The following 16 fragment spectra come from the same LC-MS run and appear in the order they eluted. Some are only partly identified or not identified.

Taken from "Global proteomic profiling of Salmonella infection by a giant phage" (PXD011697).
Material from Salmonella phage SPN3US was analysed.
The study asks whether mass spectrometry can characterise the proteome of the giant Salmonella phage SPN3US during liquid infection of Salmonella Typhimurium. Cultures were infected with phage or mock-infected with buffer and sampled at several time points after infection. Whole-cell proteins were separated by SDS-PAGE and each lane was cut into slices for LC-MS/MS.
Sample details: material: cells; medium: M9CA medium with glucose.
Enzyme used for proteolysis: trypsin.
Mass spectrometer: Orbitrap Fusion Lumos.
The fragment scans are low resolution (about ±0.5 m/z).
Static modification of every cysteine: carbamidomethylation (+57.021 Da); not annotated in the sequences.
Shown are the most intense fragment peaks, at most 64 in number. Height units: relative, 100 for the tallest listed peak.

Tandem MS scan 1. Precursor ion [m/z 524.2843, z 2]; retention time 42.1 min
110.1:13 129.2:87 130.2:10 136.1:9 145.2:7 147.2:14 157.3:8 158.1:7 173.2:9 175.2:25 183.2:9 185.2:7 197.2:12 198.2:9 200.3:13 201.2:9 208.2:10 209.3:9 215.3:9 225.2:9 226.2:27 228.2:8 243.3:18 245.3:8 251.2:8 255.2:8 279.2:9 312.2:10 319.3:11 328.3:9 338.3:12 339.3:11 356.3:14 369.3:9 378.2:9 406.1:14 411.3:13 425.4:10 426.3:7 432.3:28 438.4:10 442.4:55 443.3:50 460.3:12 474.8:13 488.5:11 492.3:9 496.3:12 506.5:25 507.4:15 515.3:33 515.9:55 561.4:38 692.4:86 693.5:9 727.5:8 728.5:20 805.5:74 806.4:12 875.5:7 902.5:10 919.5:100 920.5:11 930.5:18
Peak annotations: 157.3 y1-18; 175.2 y1; 215.3 a2; 225.2 b2-18; 226.2 b2-17; 243.3 b2; 319.3 y3; 328.3 a3; 338.3 b3-18; 356.3 b3; 432.3 y4; 460.3 y8^2+; 515.3 parent-18^2+; 561.4 y5; 692.4 y6; 693.5 y6 isotope; 805.5 y7; 806.4 y7 isotope; 902.5 y8-17; 919.5 y8; 920.5 y8 isotope
Proposed peptides:
1. KNIMELSGR (prob. 0.99)

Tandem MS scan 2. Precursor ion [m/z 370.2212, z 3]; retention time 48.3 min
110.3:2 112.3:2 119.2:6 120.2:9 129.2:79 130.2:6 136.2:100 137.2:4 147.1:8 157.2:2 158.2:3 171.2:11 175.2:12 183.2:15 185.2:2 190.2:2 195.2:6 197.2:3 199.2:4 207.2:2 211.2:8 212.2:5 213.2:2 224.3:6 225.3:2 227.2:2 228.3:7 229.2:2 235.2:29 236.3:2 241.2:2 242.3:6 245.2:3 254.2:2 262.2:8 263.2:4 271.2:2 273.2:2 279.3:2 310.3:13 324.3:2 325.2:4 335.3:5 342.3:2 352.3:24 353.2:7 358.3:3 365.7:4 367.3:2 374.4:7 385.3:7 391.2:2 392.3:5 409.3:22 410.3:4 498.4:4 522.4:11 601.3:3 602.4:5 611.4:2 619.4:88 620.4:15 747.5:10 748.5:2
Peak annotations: 120.2 immonium F; 136.2 immonium Y; 158.2 y1-17; 175.2 y1; 235.2 a2; 262.2 y2; 310.3 y5^2+; 374.4 y6^2+; 392.3 y3-17; 409.3 y3; 410.3 y3 isotope; 522.4 y4; 619.4 y5; 620.4 y5 isotope; 747.5 y6; 748.5 y6 isotope
Proposed peptides:
1. YVVKPIFSR (prob. 0.99)

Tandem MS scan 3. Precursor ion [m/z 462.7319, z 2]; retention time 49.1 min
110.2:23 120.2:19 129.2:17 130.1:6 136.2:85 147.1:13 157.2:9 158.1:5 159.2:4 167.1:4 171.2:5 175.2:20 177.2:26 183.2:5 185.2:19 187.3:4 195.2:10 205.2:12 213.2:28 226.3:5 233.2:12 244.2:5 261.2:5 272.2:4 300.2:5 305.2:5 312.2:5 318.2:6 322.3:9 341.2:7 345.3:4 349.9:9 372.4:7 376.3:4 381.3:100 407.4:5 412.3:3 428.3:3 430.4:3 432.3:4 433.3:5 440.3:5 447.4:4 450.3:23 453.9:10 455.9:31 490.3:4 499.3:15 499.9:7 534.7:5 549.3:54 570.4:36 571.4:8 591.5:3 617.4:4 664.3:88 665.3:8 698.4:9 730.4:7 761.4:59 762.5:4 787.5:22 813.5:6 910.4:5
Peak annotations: 120.2 immonium F; 157.2 y1-18; 175.2 y1; 233.2 a2; 261.2 b2; 305.2 y2-17; 322.3 y2; 376.3 b3; 381.3 y6^2+; 432.3 y3-18; 433.3 y3-17; 450.3 y3; 453.9 parent-18^2+; 549.3 y4; 664.3 y5; 665.3 y5 isotope; 761.4 y6; 762.5 y6 isotope
Proposed peptides:
1. YPDVQFR (prob. 0.99)

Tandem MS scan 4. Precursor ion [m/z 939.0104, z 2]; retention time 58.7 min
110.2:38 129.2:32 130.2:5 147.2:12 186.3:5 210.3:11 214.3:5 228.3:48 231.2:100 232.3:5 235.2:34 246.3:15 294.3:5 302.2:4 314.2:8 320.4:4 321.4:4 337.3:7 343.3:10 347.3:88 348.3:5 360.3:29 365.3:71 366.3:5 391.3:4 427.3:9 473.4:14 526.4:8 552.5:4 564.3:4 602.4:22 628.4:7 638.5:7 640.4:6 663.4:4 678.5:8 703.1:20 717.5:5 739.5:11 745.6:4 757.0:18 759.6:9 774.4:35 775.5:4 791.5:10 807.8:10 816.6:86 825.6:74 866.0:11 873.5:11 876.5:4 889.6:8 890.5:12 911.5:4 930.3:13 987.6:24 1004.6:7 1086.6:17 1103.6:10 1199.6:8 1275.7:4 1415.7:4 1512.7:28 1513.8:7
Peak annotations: 110.2 immonium H; 129.2 y1-18; 147.2 y1; 210.3 b2-18; 228.3 b2; 246.3 y2; 337.3 a3; 343.3 y3-17; 347.3 b3-18; 360.3 y3; 365.3 b3; 366.3 b3 isotope; 473.4 y4; 552.5 b10^2+; 602.4 y5; 638.5 b12^2+; 678.5 b6; 703.1 b13^2+; 717.5 y6; 757.0 y14^2+; 759.6 b14^2+; 774.4 y7; 775.5 y7 isotope; 791.5 b7; 816.6 b15^2+ or y15-18^2+; 825.6 y15^2+; 866.0 b16^2+; 873.5 y8; 889.6 y16^2+; 890.5 b8; 930.3 parent-18^2+; 987.6 y9; 1004.6 b9; 1086.6 y10; 1103.6 b10; 1199.6 y11; 1275.7 b12; 1415.7 y13; 1512.7 y14; 1513.8 y14 isotope
Proposed peptides:
1. VKHPSEIVNVGDEINVK (prob. 0.99)

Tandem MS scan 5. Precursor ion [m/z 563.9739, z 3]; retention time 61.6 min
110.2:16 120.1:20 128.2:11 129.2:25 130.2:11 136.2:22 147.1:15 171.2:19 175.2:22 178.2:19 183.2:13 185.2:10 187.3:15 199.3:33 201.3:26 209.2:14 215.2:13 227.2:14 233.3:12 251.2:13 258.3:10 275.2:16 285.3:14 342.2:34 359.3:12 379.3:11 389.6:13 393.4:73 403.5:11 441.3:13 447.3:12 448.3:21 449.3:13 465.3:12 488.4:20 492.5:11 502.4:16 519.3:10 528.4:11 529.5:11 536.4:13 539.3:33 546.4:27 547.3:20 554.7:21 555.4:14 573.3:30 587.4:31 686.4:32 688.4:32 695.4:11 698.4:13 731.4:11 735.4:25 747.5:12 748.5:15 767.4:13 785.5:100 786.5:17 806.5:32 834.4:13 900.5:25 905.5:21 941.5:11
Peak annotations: 110.2 immonium H; 175.2 y1; 251.2 b2; 342.2 y3-17; 359.3 y3; 393.4 y7^2+; 488.4 y4; 539.3 b4; 587.4 y5; 688.4 y6; 731.4 b6-18; 785.5 y7; 786.5 y7 isotope; 806.5 b7; 905.5 b8; 941.5 y9
Proposed peptides:
1. LHCQPLGVPTVEALR (prob. 0.99)

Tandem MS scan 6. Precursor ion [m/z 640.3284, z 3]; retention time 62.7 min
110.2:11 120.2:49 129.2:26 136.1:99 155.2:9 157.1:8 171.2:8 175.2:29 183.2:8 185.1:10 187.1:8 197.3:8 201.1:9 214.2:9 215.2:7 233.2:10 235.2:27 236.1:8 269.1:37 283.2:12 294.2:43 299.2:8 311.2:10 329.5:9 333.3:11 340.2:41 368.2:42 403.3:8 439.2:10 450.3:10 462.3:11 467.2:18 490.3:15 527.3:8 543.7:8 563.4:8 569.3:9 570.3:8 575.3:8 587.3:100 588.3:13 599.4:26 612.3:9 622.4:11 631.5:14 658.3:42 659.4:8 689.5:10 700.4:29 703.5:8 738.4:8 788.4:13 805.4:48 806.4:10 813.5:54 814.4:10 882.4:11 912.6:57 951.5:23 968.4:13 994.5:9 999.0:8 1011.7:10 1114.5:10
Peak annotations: 120.2 immonium F; 136.1 immonium Y; 157.1 y1-18; 175.2 y1; 294.2 y5^2+; 403.3 y3; 467.2 b9-18^2+; 490.3 y4; 569.3 y5-18; 587.3 y5; 588.3 y5 isotope; 622.4 b11-18^2+; 631.5 b11^2+; 658.3 y6; 659.4 y6 isotope; 703.5 a7; 788.4 b8; 805.4 y7; 806.4 y7 isotope; 951.5 b9; 968.4 y8; 1114.5 b10
Proposed peptides:
1. FTKPVTGGYYFAPSLDR (prob. 0.99)

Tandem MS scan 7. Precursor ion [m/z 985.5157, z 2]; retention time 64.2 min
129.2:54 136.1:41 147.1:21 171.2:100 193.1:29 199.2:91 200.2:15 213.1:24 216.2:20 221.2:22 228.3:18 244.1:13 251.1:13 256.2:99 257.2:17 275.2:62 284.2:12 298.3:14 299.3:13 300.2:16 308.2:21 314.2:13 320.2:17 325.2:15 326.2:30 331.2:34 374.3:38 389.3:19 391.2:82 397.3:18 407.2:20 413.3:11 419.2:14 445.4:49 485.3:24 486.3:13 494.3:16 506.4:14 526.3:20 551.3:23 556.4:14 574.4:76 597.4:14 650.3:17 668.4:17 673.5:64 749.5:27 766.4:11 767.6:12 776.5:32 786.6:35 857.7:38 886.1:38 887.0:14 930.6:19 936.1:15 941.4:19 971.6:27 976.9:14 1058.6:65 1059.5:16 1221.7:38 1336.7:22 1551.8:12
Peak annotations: 129.2 y1-18; 136.1 immonium Y; 147.1 y1; 171.2 a2; 199.2 b2; 228.3 a3; 256.2 b3; 275.2 y2; 374.3 y3; 391.2 a4; 419.2 b4; 445.4 y4; 506.4 b5; 556.4 y5-18; 574.4 y5; 673.5 y6; 749.5 b7; 767.6 y14-18^2+; 776.5 y14^2+; 786.6 y7; 857.7 y8; 936.1 y17^2+; 971.6 y9; 1058.6 y10; 1059.5 y10 isotope; 1221.7 y11; 1336.7 y12; 1551.8 y14
Proposed peptides:
1. VVGYSQDYSNAIVEAVKK (prob. 0.99)

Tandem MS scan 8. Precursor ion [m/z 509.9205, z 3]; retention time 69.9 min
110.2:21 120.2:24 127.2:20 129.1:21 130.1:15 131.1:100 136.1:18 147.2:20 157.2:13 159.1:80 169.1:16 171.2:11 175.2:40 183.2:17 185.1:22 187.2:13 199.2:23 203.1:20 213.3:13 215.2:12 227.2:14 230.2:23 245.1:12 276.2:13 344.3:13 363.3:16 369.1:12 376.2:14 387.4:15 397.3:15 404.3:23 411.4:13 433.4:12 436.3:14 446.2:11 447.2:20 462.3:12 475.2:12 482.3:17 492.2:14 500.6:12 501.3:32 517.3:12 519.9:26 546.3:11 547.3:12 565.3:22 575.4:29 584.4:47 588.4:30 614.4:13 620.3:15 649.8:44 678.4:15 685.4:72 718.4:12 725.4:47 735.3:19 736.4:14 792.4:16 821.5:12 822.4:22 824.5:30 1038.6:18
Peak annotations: 110.2 immonium H; 129.1 y1-18; 131.1 a2; 147.2 y1; 159.1 b2; 230.2 b3; 276.2 y2; 363.3 y6^2+; 404.3 y3; 517.3 y4; 519.9 y9^2+; 584.4 y10^2+; 588.4 y5; 649.8 y11^2+; 685.4 y12^2+; 725.4 y6; 824.5 y7; 1038.6 y9
Proposed peptides:
1. SAAMEDVVHALQEK (prob. 0.99)

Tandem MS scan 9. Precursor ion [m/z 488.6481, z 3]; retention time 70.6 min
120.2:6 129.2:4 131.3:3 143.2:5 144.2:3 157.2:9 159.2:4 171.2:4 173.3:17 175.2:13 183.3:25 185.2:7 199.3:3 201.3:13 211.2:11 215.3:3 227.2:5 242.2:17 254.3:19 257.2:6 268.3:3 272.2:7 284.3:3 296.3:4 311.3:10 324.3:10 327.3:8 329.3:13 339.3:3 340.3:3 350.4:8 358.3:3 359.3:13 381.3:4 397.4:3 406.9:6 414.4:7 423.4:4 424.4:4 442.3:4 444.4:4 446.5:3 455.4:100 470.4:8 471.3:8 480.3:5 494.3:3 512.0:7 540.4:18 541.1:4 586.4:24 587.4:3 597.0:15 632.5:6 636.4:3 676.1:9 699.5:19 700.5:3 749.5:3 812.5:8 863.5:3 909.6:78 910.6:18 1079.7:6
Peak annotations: 157.2 y1-18; 173.3 a2; 175.2 y1; 201.3 b2; 254.3 b3-18; 272.2 b3; 350.4 y6^2+; 359.3 y3; 406.9 y7^2+; 442.3 b5; 455.4 y8^2+; 480.3 b10-18^2+; 512.0 y9^2+; 540.4 y10^2+; 586.4 y5; 587.4 y5 isotope; 597.0 y11^2+; 632.5 y12^2+; 676.1 y13^2+; 699.5 y6; 700.5 y6 isotope; 812.5 y7; 909.6 y8; 910.6 y8 isotope; 1079.7 y10
Proposed peptides:
1. ISALGLPLIVKPSR (prob. 0.99)

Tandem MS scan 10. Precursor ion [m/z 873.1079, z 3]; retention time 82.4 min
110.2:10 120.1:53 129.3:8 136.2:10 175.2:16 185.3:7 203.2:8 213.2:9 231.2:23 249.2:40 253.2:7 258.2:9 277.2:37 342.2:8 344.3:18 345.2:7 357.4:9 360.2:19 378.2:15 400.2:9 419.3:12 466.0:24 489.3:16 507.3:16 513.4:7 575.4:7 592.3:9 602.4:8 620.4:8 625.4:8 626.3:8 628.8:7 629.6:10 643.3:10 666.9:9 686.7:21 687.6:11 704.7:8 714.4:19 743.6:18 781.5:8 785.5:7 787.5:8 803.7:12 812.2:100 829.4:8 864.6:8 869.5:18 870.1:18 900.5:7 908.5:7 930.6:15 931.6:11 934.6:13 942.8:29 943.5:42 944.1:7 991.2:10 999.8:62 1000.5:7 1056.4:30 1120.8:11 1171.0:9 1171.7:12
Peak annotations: 110.2 immonium H; 120.1 immonium F; 175.2 y1; 249.2 a2; 277.2 b2; 360.2 b3-18; 378.2 b3; 419.3 y3; 466.0 y7^2+; 489.3 b4-18; 507.3 b4; 575.4 y4; 592.3 a5; 602.4 b5-18; 620.4 b5; 666.9 y16^3+; 704.7 y17^3+; 743.6 y12^2+; 812.2 y13^2+; 869.5 y14^2+; 930.6 y7; 931.6 y7 isotope; 943.5 y15^2+; 999.8 y16^2+; 1056.4 y17^2+; 1120.8 y18^2+
Proposed peptides:
1. FETEIIFDHINNVDLQNRPFR (prob. 0.99)

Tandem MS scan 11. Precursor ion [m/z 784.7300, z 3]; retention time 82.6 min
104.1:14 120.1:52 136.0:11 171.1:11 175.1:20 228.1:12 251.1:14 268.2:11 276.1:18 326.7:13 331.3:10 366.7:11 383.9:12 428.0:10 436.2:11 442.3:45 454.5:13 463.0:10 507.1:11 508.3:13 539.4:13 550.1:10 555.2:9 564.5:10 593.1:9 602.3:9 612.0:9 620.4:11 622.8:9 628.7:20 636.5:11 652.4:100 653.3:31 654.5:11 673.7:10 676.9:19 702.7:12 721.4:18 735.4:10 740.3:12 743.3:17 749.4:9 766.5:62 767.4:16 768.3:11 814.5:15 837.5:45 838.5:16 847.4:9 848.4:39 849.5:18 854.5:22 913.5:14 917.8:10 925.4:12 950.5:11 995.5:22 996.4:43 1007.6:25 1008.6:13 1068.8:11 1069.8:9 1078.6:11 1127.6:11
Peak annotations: 104.1 immonium M; 120.1 immonium F; 175.1 y1; 228.1 b3-18 or y2-18; 326.7 y6^2+; 383.9 y7^2+; 442.3 y4; 555.2 y5 or b11-18^2+; 564.5 b11^2+; 652.4 y6; 653.3 y6 isotope; 673.7 b13^2+; 740.3 b7; 749.4 b15-18^2+ or y7-17; 766.5 y7; 767.4 y7 isotope; 837.5 y8; 838.5 y8 isotope; 925.4 b9; 950.5 y9; 995.5 b20-18^2+; 996.4 b10; 1007.6 y10; 1008.6 y10 isotope; 1078.6 y11; 1127.6 b11
Proposed peptides:
1. ASSIEHDGQAMFAGLANPLPVAR (prob. 0.99)

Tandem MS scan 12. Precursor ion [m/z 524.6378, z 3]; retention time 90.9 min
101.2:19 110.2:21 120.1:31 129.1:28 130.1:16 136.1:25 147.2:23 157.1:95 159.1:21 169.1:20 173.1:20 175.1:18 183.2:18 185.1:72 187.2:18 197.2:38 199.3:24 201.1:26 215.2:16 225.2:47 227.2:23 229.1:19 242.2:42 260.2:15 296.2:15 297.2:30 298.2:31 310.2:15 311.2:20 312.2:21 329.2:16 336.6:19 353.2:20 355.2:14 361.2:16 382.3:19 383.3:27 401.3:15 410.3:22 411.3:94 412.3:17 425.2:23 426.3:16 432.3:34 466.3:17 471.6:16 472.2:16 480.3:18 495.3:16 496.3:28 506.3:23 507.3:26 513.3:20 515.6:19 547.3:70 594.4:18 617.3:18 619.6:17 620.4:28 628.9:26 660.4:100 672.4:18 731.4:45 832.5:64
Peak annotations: 129.1 y1-18; 147.2 y1; 157.1 a2; 185.1 b2; 242.2 y2-18; 260.2 y2; 298.2 b3; 361.2 y3; 432.3 y4; 495.3 b5-18; 496.3 b5-17; 513.3 b5 or b10^2+; 547.3 y5; 594.4 b6-18; 660.4 y6; 731.4 y7; 832.5 y8
Proposed peptides:
1. ALIQSVQTAIDATIK (prob. 0.99)

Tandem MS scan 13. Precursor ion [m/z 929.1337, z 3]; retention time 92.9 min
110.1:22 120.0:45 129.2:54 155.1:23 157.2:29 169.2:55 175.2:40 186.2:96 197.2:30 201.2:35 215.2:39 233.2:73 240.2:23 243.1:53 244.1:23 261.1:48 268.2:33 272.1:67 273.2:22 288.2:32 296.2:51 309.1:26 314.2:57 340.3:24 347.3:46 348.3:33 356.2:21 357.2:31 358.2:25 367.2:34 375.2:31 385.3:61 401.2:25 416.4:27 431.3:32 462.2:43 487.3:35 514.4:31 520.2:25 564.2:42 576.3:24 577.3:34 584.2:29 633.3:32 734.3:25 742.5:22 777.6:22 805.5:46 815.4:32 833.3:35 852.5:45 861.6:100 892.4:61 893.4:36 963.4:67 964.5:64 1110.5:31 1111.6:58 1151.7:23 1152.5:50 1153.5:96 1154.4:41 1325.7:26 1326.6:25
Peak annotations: 110.1 immonium H; 129.2 y1-18; 186.2 a2; 243.1 y2-18; 261.1 y2; 520.2 y4; 633.3 y5; 777.6 y15^2+; 861.6 y17^2+
Proposed peptides:
1. NVPYSTDSTVPAASAGELIAHALQMNK (prob. 0.60)

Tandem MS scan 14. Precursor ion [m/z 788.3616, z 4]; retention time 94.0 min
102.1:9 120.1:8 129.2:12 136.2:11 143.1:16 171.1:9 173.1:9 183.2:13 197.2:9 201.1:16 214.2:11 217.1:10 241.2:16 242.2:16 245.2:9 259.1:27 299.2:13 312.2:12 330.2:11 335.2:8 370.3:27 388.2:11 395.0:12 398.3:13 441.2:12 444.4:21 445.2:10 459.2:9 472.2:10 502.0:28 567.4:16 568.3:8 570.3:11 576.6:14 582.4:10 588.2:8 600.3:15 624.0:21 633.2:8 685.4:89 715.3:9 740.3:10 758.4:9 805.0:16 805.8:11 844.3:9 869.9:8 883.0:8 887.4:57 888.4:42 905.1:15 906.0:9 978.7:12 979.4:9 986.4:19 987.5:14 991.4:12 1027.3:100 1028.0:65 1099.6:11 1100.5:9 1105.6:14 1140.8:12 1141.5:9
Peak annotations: 102.1 a1; 120.1 immonium F; 136.2 immonium Y; 173.1 a2; 183.2 b2-18; 201.1 b2; 312.2 b3-18; 330.2 b3; 335.2 y2; 441.2 b4-18; 459.2 b4; 472.2 y3; 570.3 b5-18; 588.2 b5; 600.3 y4; 685.4 y16^3+; 715.3 y5; 740.3 b7-18; 758.4 b7; 805.0 y12^2+; 844.3 y6; 905.1 y14^2+; 978.7 y15^2+; 991.4 y7; 1027.3 y16^2+; 1140.8 y19^2+
Proposed peptides:
1. EAEEELGIAGVPFAEHGLFYFEDQHCR (prob. 0.99)

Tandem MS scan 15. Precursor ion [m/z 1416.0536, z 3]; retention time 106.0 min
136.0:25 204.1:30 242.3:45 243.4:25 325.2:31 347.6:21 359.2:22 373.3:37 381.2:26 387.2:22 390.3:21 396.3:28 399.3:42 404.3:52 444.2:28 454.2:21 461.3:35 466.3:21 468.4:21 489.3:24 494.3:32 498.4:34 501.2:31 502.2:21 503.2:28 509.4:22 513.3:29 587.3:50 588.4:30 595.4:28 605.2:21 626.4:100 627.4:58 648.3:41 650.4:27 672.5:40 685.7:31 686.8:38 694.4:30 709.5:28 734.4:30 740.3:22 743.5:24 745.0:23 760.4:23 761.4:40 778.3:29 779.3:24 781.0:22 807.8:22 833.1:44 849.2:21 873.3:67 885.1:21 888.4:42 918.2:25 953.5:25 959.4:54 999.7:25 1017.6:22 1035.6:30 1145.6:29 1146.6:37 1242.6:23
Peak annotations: 136.0 immonium Y; 204.1 y2; 387.2 y4-17; 404.3 y4; 503.2 y5; 595.4 b10^2+; 734.4 y14^2+; 833.1 b14^2+; 888.4 y8; 959.4 y9
Proposed peptides:
1. EEVM(ox)LTCRPGQALYVINPSTLVQYPLNAIAEQQVAEGK (prob. 0.90)

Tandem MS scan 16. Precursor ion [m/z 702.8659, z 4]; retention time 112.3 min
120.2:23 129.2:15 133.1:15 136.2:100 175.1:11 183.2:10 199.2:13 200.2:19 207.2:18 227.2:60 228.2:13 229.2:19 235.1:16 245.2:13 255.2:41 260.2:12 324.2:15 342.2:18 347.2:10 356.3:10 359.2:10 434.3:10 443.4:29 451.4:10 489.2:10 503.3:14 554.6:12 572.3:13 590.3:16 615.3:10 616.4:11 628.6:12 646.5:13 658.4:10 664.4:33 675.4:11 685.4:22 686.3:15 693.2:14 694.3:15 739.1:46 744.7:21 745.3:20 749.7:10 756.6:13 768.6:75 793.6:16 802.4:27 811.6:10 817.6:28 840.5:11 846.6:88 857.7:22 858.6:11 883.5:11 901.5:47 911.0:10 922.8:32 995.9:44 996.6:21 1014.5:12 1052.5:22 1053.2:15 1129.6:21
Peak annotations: 120.2 immonium F; 175.1 y1; 245.2 a2; 255.2 b2-18; 342.2 b3-18; 443.4 y8^2+; 489.2 b4-18; 615.3 y16^3+; 664.4 y17^3+; 693.2 y12^2+; 744.7 y19^3+; 749.7 y13^2+; 846.6 y22^3+; 857.7 y15^2+; 995.9 y17^2+; 996.6 y9-18; 1014.5 y9; 1052.5 y18^2+
Proposed peptides:
1. (ac)-TESFAQLFEESLKEIETRPGSIVR (prob. 0.99)